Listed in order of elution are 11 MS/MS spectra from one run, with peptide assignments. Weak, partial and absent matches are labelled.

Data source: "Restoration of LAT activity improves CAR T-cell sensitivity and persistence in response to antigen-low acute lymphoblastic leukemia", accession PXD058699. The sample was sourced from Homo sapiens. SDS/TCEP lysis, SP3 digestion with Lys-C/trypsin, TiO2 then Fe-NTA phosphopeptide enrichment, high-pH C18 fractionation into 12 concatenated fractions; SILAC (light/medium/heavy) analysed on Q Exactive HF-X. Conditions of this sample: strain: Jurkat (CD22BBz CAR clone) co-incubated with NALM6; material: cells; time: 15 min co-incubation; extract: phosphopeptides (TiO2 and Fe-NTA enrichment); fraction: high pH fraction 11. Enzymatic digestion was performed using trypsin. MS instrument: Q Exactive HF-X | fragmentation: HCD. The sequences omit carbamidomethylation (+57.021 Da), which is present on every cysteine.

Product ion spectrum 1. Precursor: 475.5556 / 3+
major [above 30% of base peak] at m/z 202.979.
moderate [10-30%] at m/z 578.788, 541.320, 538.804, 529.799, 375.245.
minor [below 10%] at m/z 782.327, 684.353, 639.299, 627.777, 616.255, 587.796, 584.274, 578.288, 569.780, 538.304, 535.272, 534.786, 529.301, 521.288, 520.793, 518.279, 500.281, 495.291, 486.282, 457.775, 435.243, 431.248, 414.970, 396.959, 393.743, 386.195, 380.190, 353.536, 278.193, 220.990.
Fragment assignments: y10-H3PO4²⁺ at 578.788, y3 at 375.245, y5-H3PO4 at 541.320, y9-H3PO4²⁺ at 535.272, y10²⁺ at 627.777, y5 at 639.299, y2 at 278.193, SGQR[+6.0201] internal at 435.243
Proposed sequence: GLSGQR[+6.0201]T[+79.9663]PS[+79.9663]PPR[+6.0201]
Match confidence: 55%
Close rivals: GLS[+79.9663]GQR[+6.0201]TPS[+79.9663]PPR[+6.0201] (prob. 35%)
The doubt is over which residue is modified.

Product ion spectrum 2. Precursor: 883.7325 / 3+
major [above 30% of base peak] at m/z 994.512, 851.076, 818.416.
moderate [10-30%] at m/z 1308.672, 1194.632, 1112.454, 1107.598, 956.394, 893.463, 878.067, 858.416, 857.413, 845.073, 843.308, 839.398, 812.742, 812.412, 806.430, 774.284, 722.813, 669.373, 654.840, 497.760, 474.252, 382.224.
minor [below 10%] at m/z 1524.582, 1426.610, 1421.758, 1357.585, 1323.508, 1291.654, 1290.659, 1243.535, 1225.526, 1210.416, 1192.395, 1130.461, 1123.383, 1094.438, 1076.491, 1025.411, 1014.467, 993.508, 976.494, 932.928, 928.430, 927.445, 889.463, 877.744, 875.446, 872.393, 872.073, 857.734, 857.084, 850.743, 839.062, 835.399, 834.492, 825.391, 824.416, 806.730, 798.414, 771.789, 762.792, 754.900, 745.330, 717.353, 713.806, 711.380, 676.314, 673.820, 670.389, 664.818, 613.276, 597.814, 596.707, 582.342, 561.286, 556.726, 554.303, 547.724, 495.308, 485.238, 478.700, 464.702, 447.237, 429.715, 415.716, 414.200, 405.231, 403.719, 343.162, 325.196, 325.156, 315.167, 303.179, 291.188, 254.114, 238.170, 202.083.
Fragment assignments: precursor-H3PO4³⁺ at 851.076, y10 at 994.512, b8-H3PO4 at 956.394, y9 at 893.463, y13 at 1308.672, y7 at 669.373, y8 at 806.430, y12 at 1194.632, y4 at 382.224, b7-H3PO4 at 843.308, y11 at 1107.598, precursor-NH3³⁺ at 878.067, b6 at 774.284, y10²⁺ at 497.760, y13²⁺ at 654.840, b4-H3PO4 at 474.252, b13-H3PO4²⁺ at 722.813, y2 at 238.170, b10-H2O at 1210.416, b8-H3PO4²⁺ at 478.700, y16²⁺ at 798.414, y6 at 582.342, y10-H2O at 976.494, b2 at 291.188, y8²⁺ at 403.719, b9-H2O at 1123.383, b6-H3PO4 at 676.314, y12²⁺ at 597.814, b11-H2O at 1323.508, y11²⁺ at 554.303, y9²⁺ at 447.237, b3 at 405.231, SLN internal at 315.167, y15²⁺ at 754.900, y14²⁺ at 711.380, y13-NH3 at 1291.654, NS internal at 202.083, b11-H3PO4 at 1243.535, y5 at 495.308, b12-H3PO4 at 1357.585, b10-H3PO4 at 1130.461, b13-H2O²⁺ at 762.792, b5-H3PO4 at 561.286, b13-H2O at 1524.582, y18-H3PO4²⁺ at 889.463, y14 at 1421.758, y13-H2O at 1290.659, y9-H2O at 875.446
Proposed sequence: R[+6.0201]QNS[+79.9663]SDS[+79.9663]ISSLNSITSHSSIGSSK[+4.0251]
Match confidence: 80%
Close rivals: R[+6.0201]QNSS[+79.9663]DS[+79.9663]ISSLNSITSHSSIGSSK[+4.0251] (prob. 15%)
The doubt is over which residue is modified.

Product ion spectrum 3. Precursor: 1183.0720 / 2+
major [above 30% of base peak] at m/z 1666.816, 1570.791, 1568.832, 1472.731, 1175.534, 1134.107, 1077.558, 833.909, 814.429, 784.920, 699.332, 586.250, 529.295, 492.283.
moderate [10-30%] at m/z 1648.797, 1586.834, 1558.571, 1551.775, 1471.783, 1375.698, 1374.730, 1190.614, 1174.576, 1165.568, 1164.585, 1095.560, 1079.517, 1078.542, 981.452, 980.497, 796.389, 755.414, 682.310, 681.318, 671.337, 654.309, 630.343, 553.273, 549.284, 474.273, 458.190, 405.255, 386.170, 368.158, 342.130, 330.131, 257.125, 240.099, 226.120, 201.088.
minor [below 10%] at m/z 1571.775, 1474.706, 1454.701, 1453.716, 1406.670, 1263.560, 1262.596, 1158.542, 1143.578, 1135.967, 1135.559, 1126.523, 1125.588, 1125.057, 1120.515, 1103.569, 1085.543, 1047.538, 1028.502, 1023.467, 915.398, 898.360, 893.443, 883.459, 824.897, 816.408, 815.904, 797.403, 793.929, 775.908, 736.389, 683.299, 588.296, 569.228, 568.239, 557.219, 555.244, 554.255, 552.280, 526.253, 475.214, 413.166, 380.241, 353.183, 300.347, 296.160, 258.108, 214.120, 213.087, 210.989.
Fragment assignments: y15 at 1666.816, y15-H3PO4 at 1568.832, y15²⁺ at 833.909, y15-H3PO4²⁺ at 784.920, y7 at 814.429, y10 at 1175.534, y4 at 529.295, b6 at 699.332, y10-H3PO4 at 1077.558, PPPLS internal at 492.283, b5 at 586.250, y14-H3PO4 at 1471.783, b6-H2O at 681.318, b11 at 1190.614, y15-H2O at 1648.797, y9-H3PO4 at 980.497, EQQ-H2O internal at 368.158, b6-NH3 at 682.310, b2 at 201.088, QQ internal at 257.125, b4 at 458.190, b7 at 796.389, y5 at 630.343, EQQ internal at 386.170, EQ-H2O internal at 240.099, y11-H3PO4 at 1164.585, y13-H3PO4 at 1374.730, a6 at 671.337, b3 at 330.131, b10 at 1103.569, y15-H2O²⁺ at 824.897, y8-H3PO4 at 883.459, EQ internal at 258.108, y7-NH3 at 797.403, b8 at 893.443, y14-H3PO4²⁺ at 736.389, b5-NH3 at 569.228, b5-H2O at 568.239, y13-H2O at 1454.701
Proposed sequence: AEEQQLPPPLSPPS[+79.9663]PSTPNHR[+6.0201]
Match confidence: 99%
Modified residues: phosphorylation on S14 and a heavy SILAC label on R21
Mass error: +3.7 ppm
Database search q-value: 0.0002
Residues the ladder does not order: A1-E2, P9-L10, P12-S14, P15-S16, P18-R21

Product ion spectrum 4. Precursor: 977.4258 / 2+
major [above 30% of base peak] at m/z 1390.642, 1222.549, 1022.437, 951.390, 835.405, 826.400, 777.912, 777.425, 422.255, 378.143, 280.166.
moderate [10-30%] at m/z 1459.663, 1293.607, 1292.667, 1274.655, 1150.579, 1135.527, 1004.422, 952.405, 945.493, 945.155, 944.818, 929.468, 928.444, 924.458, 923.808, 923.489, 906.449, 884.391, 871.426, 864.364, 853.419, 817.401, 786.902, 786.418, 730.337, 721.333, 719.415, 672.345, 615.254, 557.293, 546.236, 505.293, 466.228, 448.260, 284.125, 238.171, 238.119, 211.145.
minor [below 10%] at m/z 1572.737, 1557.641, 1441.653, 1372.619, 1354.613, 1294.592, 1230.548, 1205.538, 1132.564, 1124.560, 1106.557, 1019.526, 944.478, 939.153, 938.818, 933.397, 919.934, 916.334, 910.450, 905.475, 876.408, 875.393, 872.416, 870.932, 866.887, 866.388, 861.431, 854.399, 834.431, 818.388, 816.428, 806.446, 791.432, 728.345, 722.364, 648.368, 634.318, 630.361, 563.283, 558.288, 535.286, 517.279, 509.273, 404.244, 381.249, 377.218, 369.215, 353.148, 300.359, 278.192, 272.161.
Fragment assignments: y17-H3PO4²⁺ at 835.405, y4 at 422.255, y10 at 1022.437, y14 at 1390.642, y12 at 1222.549, y9 at 951.390, PIS[+79.9663] internal at 378.143, y17²⁺ at 884.391, b3 at 284.125, y11 at 1135.527, y15-H3PO4²⁺ at 730.337, PIS[+79.9663]PA internal at 546.236, y13 at 1293.607, y8 at 864.364, b5-H3PO4 at 466.228, y5-H3PO4 at 505.293, y15-H3PO4 at 1459.663, y9-H3PO4 at 853.419, precursor-H3PO4²⁺ at 928.444, PI internal at 211.145, y18-H3PO4²⁺+i at 871.426, y10-H2O at 1004.422, y14-H3PO4 at 1292.667, y10-H3PO4 at 924.458, y2 at 238.171, b10-H3PO4 at 905.475, y9-H2O at 933.397, b7-H3PO4 at 634.318, y4-H2O at 404.244, y17-H2O²⁺ at 875.393, y12-H3PO4 at 1124.560, y18-H3PO4²⁺ at 870.932, ASI internal at 272.161, y14-H2O at 1372.619, PASI internal at 369.215, y15 at 1557.641, b6-H3PO4 at 563.283, y12-NH3 at 1205.538, b9-H3PO4 at 834.431, y16-H3PO4 at 1572.737
Proposed sequence: DAPIS[+79.9663]PASIASSSST[+79.9663]PSSK[+4.0251]
Match confidence: 80%
Close rivals: DAPIS[+79.9663]PASIASSSS[+79.9663]TPSSK[+4.0251] (prob. 10%); DAPIS[+79.9663]PASIASSS[+79.9663]STPSSK[+4.0251] (prob. 5%)
The doubt is over which residue is modified.

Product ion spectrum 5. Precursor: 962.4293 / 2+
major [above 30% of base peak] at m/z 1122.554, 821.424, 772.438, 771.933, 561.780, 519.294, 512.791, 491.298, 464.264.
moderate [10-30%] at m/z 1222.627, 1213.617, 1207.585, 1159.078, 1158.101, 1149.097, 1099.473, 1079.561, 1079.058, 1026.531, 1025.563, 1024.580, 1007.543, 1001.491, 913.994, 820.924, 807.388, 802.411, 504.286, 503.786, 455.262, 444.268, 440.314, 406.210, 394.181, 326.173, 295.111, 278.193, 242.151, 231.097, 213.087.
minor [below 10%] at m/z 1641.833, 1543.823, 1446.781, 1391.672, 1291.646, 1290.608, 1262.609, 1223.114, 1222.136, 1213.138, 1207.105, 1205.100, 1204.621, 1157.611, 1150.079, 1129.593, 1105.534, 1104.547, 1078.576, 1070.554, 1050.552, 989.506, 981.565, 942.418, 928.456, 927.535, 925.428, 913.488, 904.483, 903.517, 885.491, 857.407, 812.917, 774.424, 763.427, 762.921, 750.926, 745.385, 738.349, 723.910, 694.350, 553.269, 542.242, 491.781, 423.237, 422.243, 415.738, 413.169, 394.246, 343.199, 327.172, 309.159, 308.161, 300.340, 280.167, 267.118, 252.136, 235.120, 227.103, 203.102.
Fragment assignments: y9 at 1099.473, b3 at 394.181, y4-H3PO4 at 444.268, b2 at 295.111, y7-H3PO4 at 807.388, y2 at 278.193, y4 at 542.242, a2 at 267.118
Proposed sequence: M[+15.9949]FVSSSGLPPS[+79.9663]PVPS[+79.9663]PR[+6.0201]
Match confidence: 30%

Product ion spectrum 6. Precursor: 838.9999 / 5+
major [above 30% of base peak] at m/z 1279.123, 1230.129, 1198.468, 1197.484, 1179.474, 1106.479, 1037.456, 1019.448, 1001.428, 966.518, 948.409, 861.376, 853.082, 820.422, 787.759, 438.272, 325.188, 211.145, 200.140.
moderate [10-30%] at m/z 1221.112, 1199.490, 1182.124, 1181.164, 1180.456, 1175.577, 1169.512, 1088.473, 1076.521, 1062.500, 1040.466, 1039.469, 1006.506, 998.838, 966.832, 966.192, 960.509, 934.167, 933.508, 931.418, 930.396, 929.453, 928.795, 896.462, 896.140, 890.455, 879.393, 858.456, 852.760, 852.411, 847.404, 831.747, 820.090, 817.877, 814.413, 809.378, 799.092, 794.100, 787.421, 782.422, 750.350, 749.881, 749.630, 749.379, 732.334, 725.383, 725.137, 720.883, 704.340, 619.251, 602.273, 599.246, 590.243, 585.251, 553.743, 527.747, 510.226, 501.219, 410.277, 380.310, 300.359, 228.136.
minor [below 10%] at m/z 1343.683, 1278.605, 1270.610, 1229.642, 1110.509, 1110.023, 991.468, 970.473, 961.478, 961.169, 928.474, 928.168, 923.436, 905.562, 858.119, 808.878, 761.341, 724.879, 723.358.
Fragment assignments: PLN internal at 325.188, b11 at 1197.484, y21³⁺ at 853.082, b10 at 1037.456, b10-H2O at 1019.448, y21-H3PO4²⁺ at 1230.129, b11-H2O at 1179.474, y21²⁺ at 1279.123, b8-H2O at 861.376, b9-H2O at 948.409, PLNL internal at 438.272, b8 at 879.393, y25³⁺ at 998.838, b7 at 750.350, y23³⁺ at 928.795, b11²⁺ at 599.246, y3 at 380.310, b28³⁺ at 1040.466, b15-NH3²⁺ at 809.378, b7-H2O at 732.334, b15²⁺ at 817.877, b10-H2O²⁺ at 510.226, b11-H2O²⁺ at 590.243, b6-H2O at 619.251, y21-NH3²⁺ at 1270.610, b15-H2O²⁺ at 808.878, y7 at 905.562, y23-H3PO4²⁺ at 1343.683, b14²⁺ at 761.341, y18²⁺ at 1110.023
Proposed sequence: EGPTDHLESACPLNLPLQNNHTAADM[+15.9949]YLS[+79.9663]PVR[+6.0201]S[+79.9663]PK[+4.0251]K[+4.0251]
Match confidence: 65%
Close rivals: EGPTDHLESACPLNLPLQNNHT[+79.9663]AADM[+15.9949]YLSPVR[+6.0201]S[+79.9663]PK[+4.0251]K[+4.0251] (prob. 10%); EGPTDHLESACPLNLPLQNNHTAADM[+15.9949]Y[+79.9663]LSPVR[+6.0201]S[+79.9663]PK[+4.0251]K[+4.0251] (prob. 10%)
The doubt is over which residue is modified.

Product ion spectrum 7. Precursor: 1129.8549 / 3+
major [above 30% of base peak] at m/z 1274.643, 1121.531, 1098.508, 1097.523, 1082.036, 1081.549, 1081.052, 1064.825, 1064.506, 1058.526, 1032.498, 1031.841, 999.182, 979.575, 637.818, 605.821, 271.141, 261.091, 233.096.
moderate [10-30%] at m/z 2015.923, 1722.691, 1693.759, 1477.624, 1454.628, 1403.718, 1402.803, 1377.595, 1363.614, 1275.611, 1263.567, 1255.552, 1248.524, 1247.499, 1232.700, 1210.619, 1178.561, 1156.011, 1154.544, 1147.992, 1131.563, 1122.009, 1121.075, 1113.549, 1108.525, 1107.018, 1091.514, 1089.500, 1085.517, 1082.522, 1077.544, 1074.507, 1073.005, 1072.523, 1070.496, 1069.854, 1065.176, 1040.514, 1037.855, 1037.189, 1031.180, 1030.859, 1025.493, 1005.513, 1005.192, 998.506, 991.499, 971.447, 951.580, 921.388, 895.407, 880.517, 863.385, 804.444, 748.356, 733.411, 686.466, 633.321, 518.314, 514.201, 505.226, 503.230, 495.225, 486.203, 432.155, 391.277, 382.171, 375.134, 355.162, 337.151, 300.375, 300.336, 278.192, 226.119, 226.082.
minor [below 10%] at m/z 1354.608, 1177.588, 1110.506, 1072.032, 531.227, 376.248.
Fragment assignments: y11²⁺ at 637.818, b9-H3PO4 at 979.575, y11 at 1274.643, y11-CH4SO²⁺ at 605.821, y21²⁺ at 1156.011, y16²⁺ at 895.407, b12-H3PO4 at 1232.700, b9 at 1077.544, b19-H3PO4 at 2015.923, y4 at 518.314, y6 at 733.411, b6-H2O at 748.356, y7 at 804.444, y21-H3PO4²⁺ at 1107.018, precursor-CH4SO³⁺ at 1108.525, y10 at 1177.588
Proposed sequence: T[+79.9663]PPR[+6.0201]DLPTIPGVTS[+79.9663]PSSDEPPM[+15.9949]EASQSHLR[+6.0201]
Match confidence: 70%
Close rivals: T[+79.9663]PPR[+6.0201]DLPTIPGVT[+79.9663]SPSSDEPPM[+15.9949]EASQSHLR[+6.0201] (prob. 10%)
The doubt is over which residue is modified.

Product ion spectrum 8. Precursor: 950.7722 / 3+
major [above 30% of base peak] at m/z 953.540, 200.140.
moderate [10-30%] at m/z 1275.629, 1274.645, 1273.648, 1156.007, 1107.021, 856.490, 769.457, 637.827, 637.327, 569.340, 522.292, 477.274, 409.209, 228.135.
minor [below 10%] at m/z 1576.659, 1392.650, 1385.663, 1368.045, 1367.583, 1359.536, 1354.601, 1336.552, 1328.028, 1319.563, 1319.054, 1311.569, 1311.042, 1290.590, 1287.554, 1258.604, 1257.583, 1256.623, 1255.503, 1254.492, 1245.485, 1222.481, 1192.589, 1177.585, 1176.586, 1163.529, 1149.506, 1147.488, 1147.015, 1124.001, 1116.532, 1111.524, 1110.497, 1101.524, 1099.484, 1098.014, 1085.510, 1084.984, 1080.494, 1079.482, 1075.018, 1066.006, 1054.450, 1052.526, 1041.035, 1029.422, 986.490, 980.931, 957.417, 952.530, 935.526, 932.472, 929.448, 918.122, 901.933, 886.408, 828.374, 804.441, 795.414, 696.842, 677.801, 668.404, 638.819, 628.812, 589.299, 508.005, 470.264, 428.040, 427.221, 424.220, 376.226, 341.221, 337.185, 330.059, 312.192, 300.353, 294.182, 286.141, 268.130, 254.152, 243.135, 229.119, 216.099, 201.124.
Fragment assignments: y21-H3PO4²⁺ at 1107.021, b4-H2O at 409.209, y21²⁺ at 1156.007, b5-H2O at 522.292, y11-H3PO4 at 1256.623, a2 at 201.124, b4 at 427.221, y21-CH4SO²⁺ at 1124.001, y11 at 1354.601, y11-H3PO4²⁺ at 628.812, y11²⁺ at 677.801, y11-CH4SO at 1290.590, y12-H3PO4 at 1385.663, b2 at 229.119, precursor-H3PO4³⁺ at 918.122, y16-H3PO4²⁺ at 886.408, y21-NH3²⁺ at 1147.488
Proposed sequence: DLPTIPGVTSPSSDEPPM[+15.9949]EASQS[+79.9663]HLR[+6.0201]
Match confidence: 35%
Close rivals: DLPTIPGVTSPSSDEPPM[+15.9949]EAS[+79.9663]QSHLR[+6.0201] (prob. 25%); DLPTIPGVTSPS[+79.9663]SDEPPM[+15.9949]EASQSHLR[+6.0201] (prob. 15%); DLPTIPGVTSPSS[+79.9663]DEPPM[+15.9949]EASQSHLR[+6.0201] (prob. 10%)
The doubt is over which residue is modified.

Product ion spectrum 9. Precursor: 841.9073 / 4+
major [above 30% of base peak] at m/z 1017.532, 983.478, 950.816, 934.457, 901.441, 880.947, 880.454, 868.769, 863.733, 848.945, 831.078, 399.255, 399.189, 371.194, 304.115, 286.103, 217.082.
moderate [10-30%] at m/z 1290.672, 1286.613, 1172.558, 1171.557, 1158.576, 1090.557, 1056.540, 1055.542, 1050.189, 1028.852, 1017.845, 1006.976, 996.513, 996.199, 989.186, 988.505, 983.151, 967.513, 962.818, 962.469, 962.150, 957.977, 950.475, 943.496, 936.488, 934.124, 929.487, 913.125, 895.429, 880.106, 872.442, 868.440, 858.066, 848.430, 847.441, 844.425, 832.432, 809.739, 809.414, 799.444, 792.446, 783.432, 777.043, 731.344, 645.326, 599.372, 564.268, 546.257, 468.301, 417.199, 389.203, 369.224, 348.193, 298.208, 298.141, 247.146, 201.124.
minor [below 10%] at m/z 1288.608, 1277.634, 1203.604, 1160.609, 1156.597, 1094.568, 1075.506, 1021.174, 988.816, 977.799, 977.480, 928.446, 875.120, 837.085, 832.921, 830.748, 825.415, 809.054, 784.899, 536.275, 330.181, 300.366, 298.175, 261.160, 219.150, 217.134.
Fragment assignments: y15²⁺ at 880.947, b2 at 217.082, b3-H2O at 286.103, b3 at 304.115, y23³⁺ at 901.441, y25³⁺ at 983.478, y24³⁺ at 934.457, y22³⁺ at 863.733, b4-H2O at 399.189, y15-CH4SO²⁺ at 848.945, y3 at 399.255, y2 at 298.208, SL internal at 201.124, SLF internal at 348.193, y10 at 1158.576, y17-H3PO4²⁺ at 957.977, y7 at 799.444, b5-H2O at 546.257, b4 at 417.199, b5 at 564.268, y27³⁺ at 1050.189, a4 at 389.203, FV internal at 247.146, b6-H2O at 645.326, y5 at 599.372, y17²⁺ at 1006.976, y15-NH3²⁺ at 872.442, y26³⁺ at 1021.174, FV-CO internal at 219.150, a5 at 536.275, SLF-H2O internal at 330.181, LPS internal at 298.175, y10-CH4SO at 1094.568, LF internal at 261.160
Proposed sequence: TDSLFVLPSR[+6.0201]DDAT[+79.9663]PVR[+6.0201]DEPM[+15.9949]DAESITFK[+4.0251]
Match confidence: 90%
Close rivals: TDSLFVLPS[+79.9663]R[+6.0201]DDATPVR[+6.0201]DEPM[+15.9949]DAESITFK[+4.0251] (prob. 5%)
The doubt is over which residue is modified.
Modified residues: a heavy SILAC label on R10, phosphorylation on T14, a heavy SILAC label on R17, oxidation on M21 and a SILAC label on K29
Mass error: +2.3 ppm
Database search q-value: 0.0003
Residues the ladder does not order: T1-D2, P8-D12, A13-T14, P15-E19, P20-D22, A23-E24, S25-I26, F28-K29

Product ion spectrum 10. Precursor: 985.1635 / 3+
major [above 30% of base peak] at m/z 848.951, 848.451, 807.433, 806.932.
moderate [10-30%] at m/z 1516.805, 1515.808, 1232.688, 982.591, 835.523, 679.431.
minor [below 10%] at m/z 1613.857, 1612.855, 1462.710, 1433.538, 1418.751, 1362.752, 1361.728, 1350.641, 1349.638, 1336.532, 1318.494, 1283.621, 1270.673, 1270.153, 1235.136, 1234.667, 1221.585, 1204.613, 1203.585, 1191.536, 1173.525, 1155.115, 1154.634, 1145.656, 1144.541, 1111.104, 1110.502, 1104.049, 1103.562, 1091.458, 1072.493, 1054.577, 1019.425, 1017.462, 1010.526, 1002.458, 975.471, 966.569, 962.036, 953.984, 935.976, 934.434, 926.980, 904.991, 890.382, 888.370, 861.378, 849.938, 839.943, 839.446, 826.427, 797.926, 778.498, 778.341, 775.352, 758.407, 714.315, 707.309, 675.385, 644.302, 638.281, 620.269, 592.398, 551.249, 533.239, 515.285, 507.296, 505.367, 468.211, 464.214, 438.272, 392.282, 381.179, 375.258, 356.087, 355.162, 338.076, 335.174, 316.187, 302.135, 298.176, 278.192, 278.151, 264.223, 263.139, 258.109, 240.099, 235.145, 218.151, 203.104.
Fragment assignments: b3-H2O at 298.176, y5-H3PO4 at 515.285, y19-H3PO4²⁺ at 1054.577, y21-H3PO4²⁺ at 1154.634, y16-H3PO4²⁺ at 904.991, b2 at 203.104, y23-H3PO4²⁺ at 1270.153, y16²⁺ at 953.984, y19²⁺ at 1103.562, y2 at 218.151, b3 at 316.187, y20-H3PO4²⁺ at 1111.104, y17²⁺ at 1010.526, y22²⁺ at 1283.621
Proposed sequence: TTIACSLGELPNLKEEDILNKS[+79.9663]LDAK with an M+1 precursor
Match confidence: 90%
Modified residues: phosphorylation on S22
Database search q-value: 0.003
Residues the ladder does not order: C5-L7, G8-E9, P11-D24, A25-K26

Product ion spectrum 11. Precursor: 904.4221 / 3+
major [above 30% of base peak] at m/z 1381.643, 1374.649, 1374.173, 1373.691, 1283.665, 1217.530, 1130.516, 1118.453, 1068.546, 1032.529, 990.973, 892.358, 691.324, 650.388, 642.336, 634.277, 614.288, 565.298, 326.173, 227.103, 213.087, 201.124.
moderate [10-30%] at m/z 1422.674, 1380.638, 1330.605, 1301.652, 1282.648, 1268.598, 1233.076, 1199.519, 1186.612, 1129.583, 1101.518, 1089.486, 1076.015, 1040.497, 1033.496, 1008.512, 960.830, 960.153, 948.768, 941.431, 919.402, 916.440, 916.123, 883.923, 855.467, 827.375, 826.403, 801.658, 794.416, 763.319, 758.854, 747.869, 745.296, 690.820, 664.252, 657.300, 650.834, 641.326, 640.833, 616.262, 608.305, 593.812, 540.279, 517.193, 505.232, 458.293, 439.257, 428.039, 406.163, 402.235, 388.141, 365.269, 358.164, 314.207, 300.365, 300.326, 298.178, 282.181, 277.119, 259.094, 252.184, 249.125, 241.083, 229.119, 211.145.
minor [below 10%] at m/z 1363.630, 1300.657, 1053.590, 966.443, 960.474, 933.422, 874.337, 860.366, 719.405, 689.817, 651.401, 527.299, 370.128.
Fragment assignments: y13²⁺ at 691.324, y13-H3PO4²⁺ at 642.336, y11²⁺ at 614.288, y13-H3PO4 at 1283.665, PEV internal at 326.173, y13 at 1381.643, EV-CO internal at 201.124, y11-H3PO4²⁺ at 565.298, b7 at 892.358, y6 at 650.388, b9 at 1118.453, EP internal at 227.103, y10-H3PO4 at 1032.529, b5 at 634.277, y10 at 1130.516, b10 at 1217.530, b3 at 406.163, y2 at 252.184, b6 at 763.319, EE internal at 259.094, EE-H2O internal at 241.083, PEVI internal at 439.257, b5-H2O at 616.262, y11-H3PO4 at 1129.583, b2 at 277.119, b4 at 505.232, y12-H3PO4 at 1186.612, a2 at 249.125, b6-H2O at 745.296, b11 at 1330.605, EV internal at 229.119, y3 at 365.269, y14²⁺ at 747.869, EEV internal at 358.164, IP internal at 211.145, b10-H2O at 1199.519, y12-H3PO4²⁺ at 593.812, b7-H2O at 874.337, y18-NH3²⁺ at 966.443, y7-H3PO4 at 719.405, y13-H2O at 1363.630
Proposed sequence: FEEVEEEPEVIPGPPSES[+79.9663]PGMLTK[+4.0251]
Match confidence: 95%
Modified residues: phosphorylation on S18 and a SILAC label on K24
Mass error: +6.3 ppm
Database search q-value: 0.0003
Residues the ladder does not order: F1-E2, P8-E9, P12-G13, P15-S18, P19-M21, T23-K24